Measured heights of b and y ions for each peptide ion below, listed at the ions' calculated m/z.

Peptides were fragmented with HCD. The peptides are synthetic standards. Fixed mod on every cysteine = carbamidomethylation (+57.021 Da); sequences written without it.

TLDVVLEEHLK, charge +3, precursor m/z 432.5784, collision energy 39
966.562, 4 [y8]
867.493, 52 [y7]
768.425, 100 [y6]
655.341, 85 [y5]
528.303, 4 [b5]
526.298, 46 [y4]
429.234, 15 [b4]
397.256, 89 [y3]
384.716, 4 [y6^2]
330.166, 89 [b3]
260.197, 38 [y2]
215.139, 75 [b2]
147.113, 27 [y1]

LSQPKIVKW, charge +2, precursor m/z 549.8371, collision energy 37
985.583, 9 [y8]
894.577, 5 [b8]
770.492, 100 [y6]
766.482, 34 [b7]
673.440, 10 [y5]
667.414, 43 [b6]
554.330, 32 [b5]
545.345, 11 [y4]
493.295, 11 [y8^2]
432.261, 39 [y3]
426.235, 4 [b4]
385.750, 19 [y6^2]
333.192, 74 [y2]
329.182, 8 [b3]
205.097, 87 [y1]
201.123, 19 [b2]

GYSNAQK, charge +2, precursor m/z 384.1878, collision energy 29
710.347, 1 [y6]
547.283, 100 [y5]
493.204, 1 [b5]
460.251, 12 [y4]
355.677, 1 [y6^2]
346.208, 18 [y3]
308.124, 2 [b3]
275.171, 11 [y2]
221.092, 15 [b2]
147.113, 11 [y1]

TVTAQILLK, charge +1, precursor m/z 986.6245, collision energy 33
885.577, 1 [y8]
840.519, 4 [b8]
786.508, 23 [y7]
727.435, 25 [b7]
685.461, 16 [y6]
614.351, 84 [b6]
501.267, 100 [b5]
486.365, 49 [y4]
373.281, 48 [y3]
373.208, 36 [b4]
302.171, 46 [b3]
260.197, 25 [y2]
201.123, 40 [b2]
147.113, 20 [y1]